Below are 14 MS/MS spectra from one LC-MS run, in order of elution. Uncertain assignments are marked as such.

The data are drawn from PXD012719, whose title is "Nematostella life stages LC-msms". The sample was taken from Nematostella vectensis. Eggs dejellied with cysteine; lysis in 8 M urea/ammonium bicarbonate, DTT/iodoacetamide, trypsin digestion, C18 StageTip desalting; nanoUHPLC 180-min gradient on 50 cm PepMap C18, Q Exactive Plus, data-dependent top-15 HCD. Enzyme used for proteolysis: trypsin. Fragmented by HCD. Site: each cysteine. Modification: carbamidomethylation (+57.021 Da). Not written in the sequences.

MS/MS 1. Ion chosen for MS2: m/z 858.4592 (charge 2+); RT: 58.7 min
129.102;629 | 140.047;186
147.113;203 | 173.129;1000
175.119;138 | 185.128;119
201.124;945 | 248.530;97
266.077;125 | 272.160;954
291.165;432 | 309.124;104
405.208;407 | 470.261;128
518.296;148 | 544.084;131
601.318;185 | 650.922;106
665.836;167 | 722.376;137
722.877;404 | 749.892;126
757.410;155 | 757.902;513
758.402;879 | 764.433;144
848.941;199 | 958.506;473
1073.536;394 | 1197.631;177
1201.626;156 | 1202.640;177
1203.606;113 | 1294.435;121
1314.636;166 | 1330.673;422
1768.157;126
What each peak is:
| m/z | ion |
|---|---|
| 147.113 | y1 +K |
| 291.165 | y3 +GS |
| 405.208 | y4 +N |
| 518.296 | y5 +L |
| 764.433 | y7 +FV |
| 958.506 | y9 +GH |
| 1073.536 | y10 +D |
| 1201.626 | y11 +K |
| 601.318 | y11^2 |
| 1330.673 | y12 +E |
| 665.836 | y12^2 |
| 722.376 | y13^2 +L |
| 757.902 | y14^2 +A |
| 201.124 | b2 +TV |
| 272.160 | b3 +A |
| 757.410 | b7 |
| 1197.631 | b11 |
| 129.102 | y1-18 |
| 173.129 | a2 |
| 848.941 | precursor-18^2 |
| 185.128 | int AL |
| 722.877 | y13^2+i |
| 758.402 | y14^2+i |
Possible sequences:
- TVALEKDGHFVLNGSK as its M+1 isotope (99%)
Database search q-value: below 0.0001
Residues whose order the peaks leave open: T1-V2, G8-H9, F10-V11, G14-S15

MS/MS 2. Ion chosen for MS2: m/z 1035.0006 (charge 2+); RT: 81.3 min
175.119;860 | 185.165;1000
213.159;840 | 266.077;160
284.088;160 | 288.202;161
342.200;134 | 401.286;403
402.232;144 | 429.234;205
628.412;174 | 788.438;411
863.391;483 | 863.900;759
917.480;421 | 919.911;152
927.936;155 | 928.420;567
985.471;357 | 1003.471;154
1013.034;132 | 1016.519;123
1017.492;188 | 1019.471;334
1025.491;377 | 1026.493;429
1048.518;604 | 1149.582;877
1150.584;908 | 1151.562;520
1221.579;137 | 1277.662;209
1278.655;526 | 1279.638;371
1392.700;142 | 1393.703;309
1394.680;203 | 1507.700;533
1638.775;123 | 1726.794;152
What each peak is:
| m/z | ion |
|---|---|
| 175.119 | y1 +R |
| 288.202 | y2 +I |
| 401.286 | y3 +L |
| 628.412 | y5 +QV |
| 788.438 | y6 +C |
| 917.480 | y7 +E |
| 1048.518 | y8 +M |
| 1149.582 | y9 +T |
| 1277.662 | y10 +K |
| 1392.700 | y11 +D |
| 1507.700 | y12 +D |
| 1638.775 | y13 +M |
| 863.391 | y14^2 +S |
| 927.936 | y15^2 +E |
| 213.159 | b2 +LV |
| 342.200 | b3 +E |
| 429.234 | b4 +S |
| 1019.471 | b9 |
| 185.165 | a2 |
| 1025.491 | precursor-17^2 |
| 863.900 | y14^2+i |
| 1150.584 | y9+i |
| 1278.655 | y10+i |
| 1393.703 | y11+i |
Possible sequences:
- LVESMDDKTMECQVLIR as its M+2 isotope (99%)
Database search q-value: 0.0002
Residues whose order the peaks leave open: L1-V2, Q13-V14

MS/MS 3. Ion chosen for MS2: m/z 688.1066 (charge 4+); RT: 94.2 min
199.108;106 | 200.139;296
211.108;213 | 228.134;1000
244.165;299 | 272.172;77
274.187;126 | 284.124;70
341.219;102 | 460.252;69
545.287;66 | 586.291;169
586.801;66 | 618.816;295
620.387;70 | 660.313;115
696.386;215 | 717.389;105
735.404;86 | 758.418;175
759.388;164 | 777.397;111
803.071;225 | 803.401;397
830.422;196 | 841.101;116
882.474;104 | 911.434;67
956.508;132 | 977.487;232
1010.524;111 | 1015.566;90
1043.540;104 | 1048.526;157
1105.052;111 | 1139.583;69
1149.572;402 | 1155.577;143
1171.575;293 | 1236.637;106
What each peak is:
| m/z | ion |
|---|---|
| 244.165 | y2 +PK |
| 620.387 | y5 +FTK |
| 735.404 | y6 +D |
| 882.474 | y7 +F |
| 1010.524 | y9 +GA |
| 1139.583 | y10 +E |
| 1236.637 | y11 +P |
| 618.816 | y11^2 |
| 1105.052 | y20^2 |
| 1155.577 | y21^2 +T |
| 803.071 | y22^3 +P |
| 228.134 | b2 +VQ |
| 341.219 | b3 +I |
| 717.389 | y6-18 |
| 803.401 | y15-17^2 |
| 211.108 | b2-17 |
| 200.139 | a2 |
| 199.108 | int PT |
| 284.124 | int GEP |
Possible sequences:
- VQIPTGEFRPVTGEPEGAFDFTKPK as its M+2 isotope (90%)
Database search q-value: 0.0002
Residues whose order the peaks leave open: V1-Q2, G6-E14, G17-A18, F21-K23, P24-K25

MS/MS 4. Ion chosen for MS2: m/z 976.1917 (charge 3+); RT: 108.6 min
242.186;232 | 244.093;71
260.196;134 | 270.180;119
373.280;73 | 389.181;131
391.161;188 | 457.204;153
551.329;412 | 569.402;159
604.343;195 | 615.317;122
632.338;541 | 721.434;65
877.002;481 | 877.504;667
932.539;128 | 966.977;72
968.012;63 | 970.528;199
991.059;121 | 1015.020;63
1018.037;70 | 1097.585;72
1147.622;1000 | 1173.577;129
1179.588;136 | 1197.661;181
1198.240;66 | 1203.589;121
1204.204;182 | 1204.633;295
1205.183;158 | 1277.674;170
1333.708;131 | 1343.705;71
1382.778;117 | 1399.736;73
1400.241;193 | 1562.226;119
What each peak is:
| m/z | ion |
|---|---|
| 260.196 | y2 +IK |
| 373.280 | y3 +L |
| 569.402 | y5 +PV |
| 877.002 | y16^2 |
| 991.059 | y18^2 +LD |
| 1147.622 | y21^2 +PTD |
| 632.338 | b5 |
| 1173.577 | b10 |
| 242.186 | y2-18 |
| 615.317 | b5-17 |
| 604.343 | a5 |
| 391.161 | int NEF |
| 877.504 | y16^2+i |
Possible sequences:
- KNEFIPTDLDIRPAPGETSQFPVLIK as its M+1 isotope (85%)
- something unlisted (15%)
Residues whose order the peaks leave open: K1-I5, P6-D8, L9-D10, I11-F21, P22-V23, I25-K26

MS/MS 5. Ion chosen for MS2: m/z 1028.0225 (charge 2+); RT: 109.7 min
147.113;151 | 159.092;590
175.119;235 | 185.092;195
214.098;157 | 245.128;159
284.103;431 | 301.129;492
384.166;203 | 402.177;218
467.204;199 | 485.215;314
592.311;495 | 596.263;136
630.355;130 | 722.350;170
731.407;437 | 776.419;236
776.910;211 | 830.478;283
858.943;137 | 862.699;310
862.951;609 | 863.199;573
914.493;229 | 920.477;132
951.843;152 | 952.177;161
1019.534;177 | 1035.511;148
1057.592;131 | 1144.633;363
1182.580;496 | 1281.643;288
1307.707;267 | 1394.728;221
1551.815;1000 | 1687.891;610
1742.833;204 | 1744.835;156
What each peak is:
| m/z | ion |
|---|---|
| 147.113 | y1 +K |
| 630.355 | y6 |
| 731.407 | y7 +T |
| 830.478 | y8 +V |
| 1057.592 | y10 +NL |
| 1144.633 | y11 +S |
| 1307.707 | y12 +Y |
| 1551.815 | y14 +PF |
| 776.419 | y14^2 |
| 301.129 | b2 +WN |
| 402.177 | b3 +T |
| 284.103 | b2-17 |
| 384.166 | b3-18 |
| 485.215 | b4-18 |
| 245.128 | int PF |
| 722.350 | int PFYSNL |
| 159.092 | immonium W |
Possible sequences:
- WNTTPFYSNLVTNNALAK as its M+1 isotope (99%)
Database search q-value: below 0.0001
Residues whose order the peaks leave open: W1-N2, P5-F6, N9-L10, N13-A17

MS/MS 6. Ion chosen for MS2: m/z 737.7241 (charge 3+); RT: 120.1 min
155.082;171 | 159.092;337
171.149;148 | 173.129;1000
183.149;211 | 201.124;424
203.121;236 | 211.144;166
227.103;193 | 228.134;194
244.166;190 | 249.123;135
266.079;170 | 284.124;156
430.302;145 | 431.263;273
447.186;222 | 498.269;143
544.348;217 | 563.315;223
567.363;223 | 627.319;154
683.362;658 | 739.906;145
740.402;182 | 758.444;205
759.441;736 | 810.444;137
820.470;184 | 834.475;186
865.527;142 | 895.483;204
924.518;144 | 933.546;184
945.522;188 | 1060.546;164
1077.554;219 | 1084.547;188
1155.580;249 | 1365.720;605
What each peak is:
| m/z | ion |
|---|---|
| 430.302 | y4 |
| 567.363 | y5 +H |
| 1084.547 | y9 |
| 1155.580 | y10 +A |
| 1365.720 | y12 +PL |
| 683.362 | y12^2 |
| 739.906 | y13^2 +L |
| 201.124 | b2 +TV |
| 173.129 | a2 |
| 284.124 | int GPE |
| 740.402 | y13^2+i |
Possible sequences:
- TVGPETFLPLADECIHLGLK as its M+1 isotope (90%)
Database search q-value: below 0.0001
Residues whose order the peaks leave open: T1-V2, G3-F7, P9-L10, D12-I15, L17-K20

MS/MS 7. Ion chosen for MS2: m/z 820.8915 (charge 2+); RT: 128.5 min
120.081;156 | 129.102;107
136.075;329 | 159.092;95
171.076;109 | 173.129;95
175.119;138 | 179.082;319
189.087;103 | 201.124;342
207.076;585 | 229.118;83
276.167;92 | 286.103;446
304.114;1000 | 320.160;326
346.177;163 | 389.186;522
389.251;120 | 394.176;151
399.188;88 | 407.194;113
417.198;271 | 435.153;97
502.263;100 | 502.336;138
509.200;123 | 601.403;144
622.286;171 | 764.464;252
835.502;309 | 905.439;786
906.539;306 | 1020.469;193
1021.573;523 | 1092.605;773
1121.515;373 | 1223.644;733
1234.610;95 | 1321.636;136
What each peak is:
| m/z | ion |
|---|---|
| 394.176 | y3 +SCK |
| 509.200 | y4 +D |
| 622.286 | y5 +L |
| 905.439 | y8 +PSV |
| 1020.469 | y9 +D |
| 1121.515 | y10 +T |
| 1234.610 | y11 +L |
| 1321.636 | y12 +S |
| 207.076 | b1 +[Carbamyl]-Y |
| 320.160 | b2 +L |
| 407.194 | b3 +S |
| 129.102 | y1-18 |
| 389.186 | b3-18 |
| 502.263 | b4-18 |
| 179.082 | a1 |
| 399.188 | int DPSV |
| 417.198 | int SLTD |
| 136.075 | immonium Y |
Possible sequences:
- [Carbamyl]-YLSLTDPSVLDSCK (90%)
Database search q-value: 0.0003
Residues whose order the peaks leave open: P7-V9, S12-K14

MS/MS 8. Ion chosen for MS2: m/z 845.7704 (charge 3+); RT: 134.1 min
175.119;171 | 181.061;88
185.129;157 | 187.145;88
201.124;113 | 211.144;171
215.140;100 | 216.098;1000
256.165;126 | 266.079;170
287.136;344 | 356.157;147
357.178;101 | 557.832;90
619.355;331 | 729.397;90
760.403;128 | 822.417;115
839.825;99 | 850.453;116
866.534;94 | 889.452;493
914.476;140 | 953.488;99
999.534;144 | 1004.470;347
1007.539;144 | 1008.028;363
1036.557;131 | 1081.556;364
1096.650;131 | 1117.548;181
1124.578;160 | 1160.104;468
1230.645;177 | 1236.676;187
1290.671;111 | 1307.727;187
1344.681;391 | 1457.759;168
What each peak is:
| m/z | ion |
|---|---|
| 175.119 | y1 +R |
| 889.452 | y8 |
| 1004.470 | y9 +D |
| 1117.548 | y10 +L |
| 1230.645 | y11 +L |
| 1344.681 | y12 +N |
| 1457.759 | y13 +I |
| 729.397 | y13^2 |
| 850.453 | y15^2 +EL |
| 914.476 | y16^2 +Q |
| 1007.539 | y18^2 +SV |
| 1124.578 | y20^2 +SF |
| 1160.104 | y21^2 +A |
| 216.098 | b2 +SQ |
| 287.136 | b3 +A |
| 356.157 | b4-18 |
| 999.534 | b19-18^2 |
| 357.178 | int VQE |
Possible sequences:
- SQASFSVQELINLLDGGKQNTER as its M+1 isotope (99%)
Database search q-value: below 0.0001
Residues whose order the peaks leave open: S1-Q2, S4-F5, S6-V7, E9-L10, G16-E22

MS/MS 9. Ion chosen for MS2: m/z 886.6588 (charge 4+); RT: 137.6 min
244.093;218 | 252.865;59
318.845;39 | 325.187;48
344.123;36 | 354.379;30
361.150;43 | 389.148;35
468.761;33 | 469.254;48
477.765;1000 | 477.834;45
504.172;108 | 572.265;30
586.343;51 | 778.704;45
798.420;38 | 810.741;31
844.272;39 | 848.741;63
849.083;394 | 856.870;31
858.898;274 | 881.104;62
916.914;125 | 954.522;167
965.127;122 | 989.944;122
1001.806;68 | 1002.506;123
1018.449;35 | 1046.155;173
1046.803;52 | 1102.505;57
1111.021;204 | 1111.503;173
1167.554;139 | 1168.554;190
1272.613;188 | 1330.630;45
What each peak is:
| m/z | ion |
|---|---|
| 586.343 | y5 |
| 954.522 | y8 +PRD |
| 477.765 | y8^2 |
| 318.845 | y8^3 |
| 858.898 | y14^2 |
| 989.944 | y16^2 +FD |
| 1167.554 | y19^2 +IEL |
| 778.704 | y19^3 |
| 1272.613 | y21^2 +PL |
| 848.741 | y21^3 |
| 244.093 | b2 +EN |
| 468.761 | y8-18^2 |
| 469.254 | y8-17^2 |
| 1102.505 | y18-17^2 |
| 389.148 | b3-18 |
| 504.172 | b4-18 |
| 325.187 | int NPL |
| 849.083 | y21^3+i |
Possible sequences:
- ENYDQSFNPLIELFDWCTAEDPRDRPSAR as its M+2 isotope (85%)
- something unlisted (15%)
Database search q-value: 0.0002
Residues whose order the peaks leave open: E1-N2, Y3-N8, P9-L10, I11-L13, F14-D15, W16-D21, P22-D24, R25-R29

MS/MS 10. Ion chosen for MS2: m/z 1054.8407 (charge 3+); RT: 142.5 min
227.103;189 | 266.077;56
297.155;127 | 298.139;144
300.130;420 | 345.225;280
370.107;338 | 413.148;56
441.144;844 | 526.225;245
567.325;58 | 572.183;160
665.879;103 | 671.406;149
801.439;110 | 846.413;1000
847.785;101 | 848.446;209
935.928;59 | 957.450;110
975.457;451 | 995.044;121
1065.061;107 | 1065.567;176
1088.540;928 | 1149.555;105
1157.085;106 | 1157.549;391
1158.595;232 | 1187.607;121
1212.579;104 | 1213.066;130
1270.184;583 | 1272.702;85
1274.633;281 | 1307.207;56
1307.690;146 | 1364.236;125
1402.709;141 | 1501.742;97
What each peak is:
| m/z | ion |
|---|---|
| 345.225 | y3 +GLR |
| 846.413 | y8 |
| 975.457 | y9 +E |
| 1088.540 | y10 +I |
| 1187.607 | y11 +V |
| 1274.633 | y12 +S |
| 1402.709 | y13 +Q |
| 300.130 | b3 +NGQ |
| 526.225 | b5 +PE |
| 957.450 | y9-18 |
| 227.103 | int PE |
Possible sequences:
- NGQPEPFSSQDCLSLVQSVIEPMASDGLR as its M+1 isotope (90%)
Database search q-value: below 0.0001
Residues whose order the peaks leave open: N1-Q3, P4-E5, P6-V16, P22-D26, G27-R29

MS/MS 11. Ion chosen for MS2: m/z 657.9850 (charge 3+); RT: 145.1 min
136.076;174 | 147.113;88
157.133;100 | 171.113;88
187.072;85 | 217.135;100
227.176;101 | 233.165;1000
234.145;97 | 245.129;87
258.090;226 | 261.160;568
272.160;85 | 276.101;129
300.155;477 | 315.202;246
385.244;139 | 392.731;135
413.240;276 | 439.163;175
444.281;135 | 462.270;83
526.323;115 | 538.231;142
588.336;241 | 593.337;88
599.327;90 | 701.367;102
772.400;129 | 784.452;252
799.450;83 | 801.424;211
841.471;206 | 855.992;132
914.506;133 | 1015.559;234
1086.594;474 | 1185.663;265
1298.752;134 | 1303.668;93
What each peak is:
| m/z | ion |
|---|---|
| 147.113 | y1 +K |
| 234.145 | y2 +S |
| 444.281 | y4 +PI |
| 588.336 | y6 +GS |
| 784.452 | y8 +PV |
| 392.731 | y8^2 |
| 841.471 | y9 +G |
| 1303.668 | y13 |
| 276.101 | b2 +[Carbamyl]-TM |
| 439.163 | b3 +Y |
| 538.231 | b4 +V |
| 258.090 | b2-18 |
| 136.076 | immonium Y |
Possible sequences:
- [Carbamyl]-TMYVMPFSMGPVGSPISK (90%)
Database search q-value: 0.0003
Residues whose order the peaks leave open: T1-M2, P6-M9, P11-V12, G13-S14, P15-I16

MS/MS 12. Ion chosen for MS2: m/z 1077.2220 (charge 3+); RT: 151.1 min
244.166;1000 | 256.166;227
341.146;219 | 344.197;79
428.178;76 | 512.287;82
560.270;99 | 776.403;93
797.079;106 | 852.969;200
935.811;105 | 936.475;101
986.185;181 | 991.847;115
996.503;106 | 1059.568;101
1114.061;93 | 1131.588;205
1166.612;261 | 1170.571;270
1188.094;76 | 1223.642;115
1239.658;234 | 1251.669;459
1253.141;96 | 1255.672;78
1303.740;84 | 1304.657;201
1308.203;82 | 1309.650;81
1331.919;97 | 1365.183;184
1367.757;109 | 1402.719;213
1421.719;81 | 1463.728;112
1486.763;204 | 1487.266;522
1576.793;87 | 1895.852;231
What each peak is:
| m/z | ion |
|---|---|
| 936.475 | y9 |
| 1170.571 | y11 +YA |
| 1463.728 | y14 +GHV |
| 1576.793 | y15 +L |
| 1166.612 | y22^2 |
| 1251.669 | y24^2 +GL |
| 1308.203 | y25^2 +I |
Possible sequences:
- VSSPQDIGLASNIAWLLGHVYAASTSTNVTR as its M+1 isotope (35%)
- VSSPQ[Deamidated]DIGLASNIAWLLGHVYAASTSTNVTR (20%)
- something unlisted (45%)
Either deamidation, or the instrument picked a heavier isotope.

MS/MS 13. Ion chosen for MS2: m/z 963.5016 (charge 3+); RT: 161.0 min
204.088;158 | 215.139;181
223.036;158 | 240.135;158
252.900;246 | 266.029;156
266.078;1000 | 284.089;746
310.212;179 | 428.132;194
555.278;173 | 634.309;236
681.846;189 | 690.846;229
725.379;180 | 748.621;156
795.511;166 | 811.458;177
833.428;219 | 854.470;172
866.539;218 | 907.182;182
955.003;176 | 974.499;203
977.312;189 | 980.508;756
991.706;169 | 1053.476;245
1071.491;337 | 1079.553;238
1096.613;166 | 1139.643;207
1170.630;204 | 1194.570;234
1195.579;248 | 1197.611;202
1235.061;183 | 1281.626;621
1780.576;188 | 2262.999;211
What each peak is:
| m/z | ion |
|---|---|
| 833.428 | y7 |
| 980.508 | y8 +F |
| 1079.553 | y9 +V |
| 1281.626 | y11 +SD |
| 1071.491 | b11 |
| 634.309 | b13^2 +PV |
| 690.846 | b14^2 +I |
| 1053.476 | b11-18 |
| 681.846 | b14-18^2 |
| 310.212 | int LPV |
Possible sequences:
- AAAHGTCSTTLPVILLSDVFDTITLDR as its M+1 isotope (90%)
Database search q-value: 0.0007
Residues whose order the peaks leave open: A1-L11, P12-V13, S17-D18, D21-R27

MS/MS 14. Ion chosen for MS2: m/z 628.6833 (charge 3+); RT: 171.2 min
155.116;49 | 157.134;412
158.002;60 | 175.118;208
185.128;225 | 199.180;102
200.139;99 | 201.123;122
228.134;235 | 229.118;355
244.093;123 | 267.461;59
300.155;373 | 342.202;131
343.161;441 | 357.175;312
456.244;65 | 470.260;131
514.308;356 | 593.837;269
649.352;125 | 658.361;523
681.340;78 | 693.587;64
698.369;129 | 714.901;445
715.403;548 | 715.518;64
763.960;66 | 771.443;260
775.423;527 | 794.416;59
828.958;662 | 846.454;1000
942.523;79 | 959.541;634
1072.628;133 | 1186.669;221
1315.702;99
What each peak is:
| m/z | ion |
|---|---|
| 175.118 | y1 +R |
| 514.308 | y4 +PNK |
| 775.423 | y6 +FN |
| 846.454 | y7 +A |
| 959.541 | y8 +L |
| 1072.628 | y9 +L |
| 1186.669 | y10 +N |
| 593.837 | y10^2 |
| 1315.702 | y11 +E |
| 658.361 | y11^2 |
| 714.901 | y12^2 +I |
| 771.443 | y13^2 +L |
| 828.958 | y14^2 +D |
| 228.134 | b2 +[Carbamyl]-AL |
| 343.161 | b3 +D |
| 456.244 | b4 +L |
| 698.369 | b6 +IE |
| 942.523 | y8-17 |
| 649.352 | y11-18^2 |
| 200.139 | a2 |
| 157.134 | int LA-28 |
| 185.128 | int LA |
| 201.123 | int LD-28 |
| 229.118 | int LD |
| 244.093 | int EN |
| 342.202 | int LDL |
| 357.175 | int IEN |
| 470.260 | int LIEN |
| 715.403 | y12^2+i |
Possible sequences:
- [Carbamyl]-ALDLIENLLAFNPNKR (75%)
- something unlisted (25%)